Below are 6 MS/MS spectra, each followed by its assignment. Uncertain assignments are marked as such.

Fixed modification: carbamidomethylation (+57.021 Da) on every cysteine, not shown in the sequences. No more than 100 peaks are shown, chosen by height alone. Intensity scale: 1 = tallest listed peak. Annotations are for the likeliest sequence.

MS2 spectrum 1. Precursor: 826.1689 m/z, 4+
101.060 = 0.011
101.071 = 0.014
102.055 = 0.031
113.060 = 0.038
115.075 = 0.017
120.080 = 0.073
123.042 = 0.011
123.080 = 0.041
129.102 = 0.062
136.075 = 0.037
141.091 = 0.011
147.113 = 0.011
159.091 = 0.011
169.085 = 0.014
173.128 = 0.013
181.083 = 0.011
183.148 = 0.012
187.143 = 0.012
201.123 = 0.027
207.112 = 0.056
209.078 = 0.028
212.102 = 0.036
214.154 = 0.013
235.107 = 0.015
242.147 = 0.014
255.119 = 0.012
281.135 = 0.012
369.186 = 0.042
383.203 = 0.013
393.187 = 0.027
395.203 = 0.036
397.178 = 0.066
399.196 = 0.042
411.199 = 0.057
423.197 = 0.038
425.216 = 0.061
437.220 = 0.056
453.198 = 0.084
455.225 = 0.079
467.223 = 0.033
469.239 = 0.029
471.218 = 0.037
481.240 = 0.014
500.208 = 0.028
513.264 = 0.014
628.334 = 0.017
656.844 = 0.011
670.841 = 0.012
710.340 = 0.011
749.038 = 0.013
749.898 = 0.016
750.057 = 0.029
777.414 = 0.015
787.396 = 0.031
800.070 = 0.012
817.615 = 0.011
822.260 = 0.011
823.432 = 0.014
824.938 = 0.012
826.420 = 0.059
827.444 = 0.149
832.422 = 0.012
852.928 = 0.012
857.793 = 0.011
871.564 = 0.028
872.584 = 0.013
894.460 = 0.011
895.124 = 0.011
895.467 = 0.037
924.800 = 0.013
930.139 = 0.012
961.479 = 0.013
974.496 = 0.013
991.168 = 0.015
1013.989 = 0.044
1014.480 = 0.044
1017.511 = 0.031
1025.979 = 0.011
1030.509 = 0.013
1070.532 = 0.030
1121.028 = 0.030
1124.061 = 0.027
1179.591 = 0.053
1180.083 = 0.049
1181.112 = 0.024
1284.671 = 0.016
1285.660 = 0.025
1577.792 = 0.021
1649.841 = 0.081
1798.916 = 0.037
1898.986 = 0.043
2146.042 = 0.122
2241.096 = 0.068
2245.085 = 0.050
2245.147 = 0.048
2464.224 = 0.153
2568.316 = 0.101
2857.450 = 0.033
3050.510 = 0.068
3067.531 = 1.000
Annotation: F immonium (120.080); y1-H2O (129.102); y1 (147.113); W immonium (159.091); a2 (207.112); internal PN (212.102); b2 (235.107); internal PNSSN (500.208); y18+++ (749.038); y19++ (1179.591); y19++ 13C (1180.083); y21++ (1284.671); y27++ (1577.792); y15 (1898.986); y17 (2146.042); y18 (2245.147); y21 (2568.316); y26-NH3 (3050.510); y26 (3067.531)
Peptide matches:
  FSPNSSNPIIVSCGWDKLVK[Crotonyl]VWNLANCK - 15%
  FSPNSSNPIIVSCGWDKLVKVWNLANCK[Crotonyl] - 10%
  FSPNSSNPIIVSCGWDK[Crotonyl]LVKVWNLANCK - 10%

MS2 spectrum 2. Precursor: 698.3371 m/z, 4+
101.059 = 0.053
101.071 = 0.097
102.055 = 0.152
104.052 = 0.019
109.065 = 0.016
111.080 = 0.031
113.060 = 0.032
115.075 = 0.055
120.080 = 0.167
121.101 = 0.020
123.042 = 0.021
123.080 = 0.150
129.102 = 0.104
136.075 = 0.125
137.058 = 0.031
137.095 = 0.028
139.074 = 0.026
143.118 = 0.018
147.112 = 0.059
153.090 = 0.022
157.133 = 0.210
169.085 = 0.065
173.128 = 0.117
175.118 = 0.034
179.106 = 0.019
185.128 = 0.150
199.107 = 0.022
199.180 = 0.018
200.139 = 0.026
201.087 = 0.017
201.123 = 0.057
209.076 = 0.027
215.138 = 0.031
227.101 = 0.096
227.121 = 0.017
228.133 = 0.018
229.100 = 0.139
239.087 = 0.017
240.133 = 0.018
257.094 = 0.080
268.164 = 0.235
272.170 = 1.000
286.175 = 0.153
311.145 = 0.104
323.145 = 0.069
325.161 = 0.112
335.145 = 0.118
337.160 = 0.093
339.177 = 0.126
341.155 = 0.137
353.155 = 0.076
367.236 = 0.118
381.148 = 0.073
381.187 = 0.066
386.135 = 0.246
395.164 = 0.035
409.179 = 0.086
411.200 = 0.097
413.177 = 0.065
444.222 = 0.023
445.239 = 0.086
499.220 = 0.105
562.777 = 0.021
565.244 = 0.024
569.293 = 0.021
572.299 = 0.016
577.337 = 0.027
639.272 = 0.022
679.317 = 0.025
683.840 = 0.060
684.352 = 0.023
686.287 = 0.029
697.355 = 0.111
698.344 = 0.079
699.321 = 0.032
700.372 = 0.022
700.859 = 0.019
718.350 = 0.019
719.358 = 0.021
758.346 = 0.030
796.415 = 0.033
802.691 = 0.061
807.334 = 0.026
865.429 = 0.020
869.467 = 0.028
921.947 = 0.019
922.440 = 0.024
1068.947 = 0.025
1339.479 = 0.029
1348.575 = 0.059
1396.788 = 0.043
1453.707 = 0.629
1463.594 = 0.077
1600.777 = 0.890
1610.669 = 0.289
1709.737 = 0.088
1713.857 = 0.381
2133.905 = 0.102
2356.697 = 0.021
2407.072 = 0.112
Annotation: no assignments
Peptide matches: unassigned

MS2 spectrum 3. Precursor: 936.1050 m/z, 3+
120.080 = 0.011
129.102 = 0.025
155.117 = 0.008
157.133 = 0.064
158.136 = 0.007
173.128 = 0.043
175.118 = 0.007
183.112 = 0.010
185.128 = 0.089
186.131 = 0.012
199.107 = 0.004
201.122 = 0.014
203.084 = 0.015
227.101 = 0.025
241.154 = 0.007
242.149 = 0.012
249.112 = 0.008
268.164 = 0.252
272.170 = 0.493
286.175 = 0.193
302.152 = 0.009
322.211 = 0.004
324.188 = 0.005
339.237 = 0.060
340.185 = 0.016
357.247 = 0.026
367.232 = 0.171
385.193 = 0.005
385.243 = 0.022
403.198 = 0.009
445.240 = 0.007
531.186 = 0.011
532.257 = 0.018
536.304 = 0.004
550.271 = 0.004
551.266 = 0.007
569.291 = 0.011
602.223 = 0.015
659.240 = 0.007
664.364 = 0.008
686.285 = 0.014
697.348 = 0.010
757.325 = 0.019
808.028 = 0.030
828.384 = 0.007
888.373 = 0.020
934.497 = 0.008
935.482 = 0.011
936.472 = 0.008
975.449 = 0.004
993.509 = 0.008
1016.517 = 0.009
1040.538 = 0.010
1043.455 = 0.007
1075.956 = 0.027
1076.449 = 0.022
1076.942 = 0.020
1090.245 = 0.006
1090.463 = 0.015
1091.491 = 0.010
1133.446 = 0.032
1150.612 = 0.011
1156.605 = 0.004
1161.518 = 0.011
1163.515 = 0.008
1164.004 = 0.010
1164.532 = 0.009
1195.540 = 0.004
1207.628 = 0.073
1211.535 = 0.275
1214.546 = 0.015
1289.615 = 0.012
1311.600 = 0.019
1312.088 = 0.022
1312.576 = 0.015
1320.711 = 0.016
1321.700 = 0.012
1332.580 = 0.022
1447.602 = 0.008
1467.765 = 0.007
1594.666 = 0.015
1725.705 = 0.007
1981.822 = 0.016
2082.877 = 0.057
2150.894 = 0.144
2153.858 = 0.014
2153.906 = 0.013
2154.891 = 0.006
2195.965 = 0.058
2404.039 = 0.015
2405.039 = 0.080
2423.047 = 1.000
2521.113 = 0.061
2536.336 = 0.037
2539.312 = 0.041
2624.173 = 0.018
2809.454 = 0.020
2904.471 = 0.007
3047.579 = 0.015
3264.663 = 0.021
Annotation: no assignments
Peptide matches: unidentified

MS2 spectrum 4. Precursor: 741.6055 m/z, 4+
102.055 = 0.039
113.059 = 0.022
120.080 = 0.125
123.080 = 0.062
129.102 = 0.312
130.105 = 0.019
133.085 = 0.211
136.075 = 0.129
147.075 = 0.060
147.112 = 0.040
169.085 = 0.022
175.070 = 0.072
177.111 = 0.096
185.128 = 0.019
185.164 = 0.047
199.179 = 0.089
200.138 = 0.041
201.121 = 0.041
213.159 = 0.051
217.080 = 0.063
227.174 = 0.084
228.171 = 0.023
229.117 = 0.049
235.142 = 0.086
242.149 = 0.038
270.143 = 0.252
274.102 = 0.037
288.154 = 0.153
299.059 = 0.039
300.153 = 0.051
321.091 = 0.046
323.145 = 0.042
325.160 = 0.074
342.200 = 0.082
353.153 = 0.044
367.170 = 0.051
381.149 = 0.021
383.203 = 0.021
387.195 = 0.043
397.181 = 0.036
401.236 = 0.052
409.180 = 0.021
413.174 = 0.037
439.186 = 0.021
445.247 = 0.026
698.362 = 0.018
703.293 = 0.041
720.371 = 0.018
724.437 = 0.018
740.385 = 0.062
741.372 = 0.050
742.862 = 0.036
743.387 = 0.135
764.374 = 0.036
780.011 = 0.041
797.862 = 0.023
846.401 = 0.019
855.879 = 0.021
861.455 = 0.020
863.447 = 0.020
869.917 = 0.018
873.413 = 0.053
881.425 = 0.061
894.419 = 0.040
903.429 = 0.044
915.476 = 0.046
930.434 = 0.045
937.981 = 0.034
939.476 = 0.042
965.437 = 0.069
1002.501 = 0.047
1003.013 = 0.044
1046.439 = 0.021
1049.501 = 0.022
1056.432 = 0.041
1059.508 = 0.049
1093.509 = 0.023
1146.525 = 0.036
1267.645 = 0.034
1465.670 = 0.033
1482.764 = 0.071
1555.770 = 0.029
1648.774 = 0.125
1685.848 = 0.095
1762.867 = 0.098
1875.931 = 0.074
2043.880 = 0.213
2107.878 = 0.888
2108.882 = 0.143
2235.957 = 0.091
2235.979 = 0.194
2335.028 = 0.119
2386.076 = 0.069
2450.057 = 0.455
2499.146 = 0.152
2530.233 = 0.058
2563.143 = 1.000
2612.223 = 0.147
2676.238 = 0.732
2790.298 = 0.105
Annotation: no assignments
Peptide matches: not identified

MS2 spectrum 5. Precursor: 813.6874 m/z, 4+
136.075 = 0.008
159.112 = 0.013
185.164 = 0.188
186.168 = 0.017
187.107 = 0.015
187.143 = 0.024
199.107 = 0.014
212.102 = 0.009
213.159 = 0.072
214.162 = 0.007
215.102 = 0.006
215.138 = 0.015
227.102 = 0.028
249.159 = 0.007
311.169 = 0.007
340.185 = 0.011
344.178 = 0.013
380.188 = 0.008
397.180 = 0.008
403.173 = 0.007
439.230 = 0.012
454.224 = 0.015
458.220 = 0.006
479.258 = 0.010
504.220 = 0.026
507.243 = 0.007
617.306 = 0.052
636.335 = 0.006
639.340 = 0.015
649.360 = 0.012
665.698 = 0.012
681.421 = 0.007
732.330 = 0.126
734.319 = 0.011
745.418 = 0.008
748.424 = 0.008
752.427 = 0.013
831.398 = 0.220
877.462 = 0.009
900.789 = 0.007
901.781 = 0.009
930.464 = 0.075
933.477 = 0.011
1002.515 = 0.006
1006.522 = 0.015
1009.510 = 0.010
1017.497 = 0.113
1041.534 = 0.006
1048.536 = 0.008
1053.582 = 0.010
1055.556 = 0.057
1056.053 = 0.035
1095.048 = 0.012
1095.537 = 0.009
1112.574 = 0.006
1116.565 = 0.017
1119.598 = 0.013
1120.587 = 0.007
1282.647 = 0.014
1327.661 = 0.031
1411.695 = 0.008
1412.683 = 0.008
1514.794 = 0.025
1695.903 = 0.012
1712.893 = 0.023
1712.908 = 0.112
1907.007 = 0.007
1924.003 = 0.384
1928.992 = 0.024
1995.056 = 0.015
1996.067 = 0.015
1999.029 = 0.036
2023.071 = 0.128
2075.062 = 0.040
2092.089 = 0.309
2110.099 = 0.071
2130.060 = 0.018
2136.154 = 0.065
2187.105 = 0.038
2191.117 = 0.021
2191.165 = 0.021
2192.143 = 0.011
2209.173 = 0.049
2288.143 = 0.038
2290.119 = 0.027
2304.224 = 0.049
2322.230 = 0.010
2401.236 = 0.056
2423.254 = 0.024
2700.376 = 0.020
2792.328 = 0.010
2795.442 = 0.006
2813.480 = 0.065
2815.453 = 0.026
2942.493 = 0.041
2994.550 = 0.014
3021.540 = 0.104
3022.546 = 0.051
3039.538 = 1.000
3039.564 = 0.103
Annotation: no assignments
Peptide matches: no confident match

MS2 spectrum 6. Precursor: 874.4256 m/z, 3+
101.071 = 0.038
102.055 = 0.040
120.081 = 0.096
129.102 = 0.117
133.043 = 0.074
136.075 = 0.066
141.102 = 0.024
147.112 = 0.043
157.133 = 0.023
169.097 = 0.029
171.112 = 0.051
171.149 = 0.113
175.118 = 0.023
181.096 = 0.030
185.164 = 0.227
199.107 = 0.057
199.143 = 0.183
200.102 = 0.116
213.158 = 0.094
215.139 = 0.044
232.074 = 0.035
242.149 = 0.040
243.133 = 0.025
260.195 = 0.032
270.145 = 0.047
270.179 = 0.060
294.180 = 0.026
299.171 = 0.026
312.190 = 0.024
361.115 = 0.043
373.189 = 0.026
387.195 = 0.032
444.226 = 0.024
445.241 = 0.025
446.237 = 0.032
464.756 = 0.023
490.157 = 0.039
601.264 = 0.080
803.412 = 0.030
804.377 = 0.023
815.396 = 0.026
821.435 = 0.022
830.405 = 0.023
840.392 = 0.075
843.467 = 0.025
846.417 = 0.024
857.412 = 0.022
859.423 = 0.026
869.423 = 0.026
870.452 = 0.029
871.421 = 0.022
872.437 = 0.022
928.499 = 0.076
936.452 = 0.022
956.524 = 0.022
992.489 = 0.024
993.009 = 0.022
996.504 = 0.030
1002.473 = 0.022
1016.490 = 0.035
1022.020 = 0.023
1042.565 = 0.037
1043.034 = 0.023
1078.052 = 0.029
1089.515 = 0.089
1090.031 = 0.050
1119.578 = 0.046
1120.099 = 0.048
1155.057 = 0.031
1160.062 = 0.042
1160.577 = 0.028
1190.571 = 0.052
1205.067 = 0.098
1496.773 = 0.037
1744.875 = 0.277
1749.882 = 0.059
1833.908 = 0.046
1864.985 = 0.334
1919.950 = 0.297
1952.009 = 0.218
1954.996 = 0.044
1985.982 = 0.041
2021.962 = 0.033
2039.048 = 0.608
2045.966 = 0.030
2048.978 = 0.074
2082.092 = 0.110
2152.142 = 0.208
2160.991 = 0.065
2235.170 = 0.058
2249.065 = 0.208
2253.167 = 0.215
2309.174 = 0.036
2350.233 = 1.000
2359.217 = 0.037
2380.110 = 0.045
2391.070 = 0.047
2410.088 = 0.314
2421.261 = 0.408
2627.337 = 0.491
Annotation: no assignments
Peptide matches: not identified

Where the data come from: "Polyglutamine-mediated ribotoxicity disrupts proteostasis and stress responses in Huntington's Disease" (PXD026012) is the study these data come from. Species listed for the study: Homo sapiens and Mus musculus. Polysome or detergent-resistant aggregate proteins precipitated with methanol-chloroform, reduced, alkylated and trypsin digested in urea. Peptides were separated by nanoLC on a C18 EASY-Spray column and analysed by data-dependent MS/MS on a Q Exactive Plus or Orbitrap Elite. Digested with trypsin. Peaks come from MaxQuant's processed lists, in which most multiply charged fragments are given as 1+.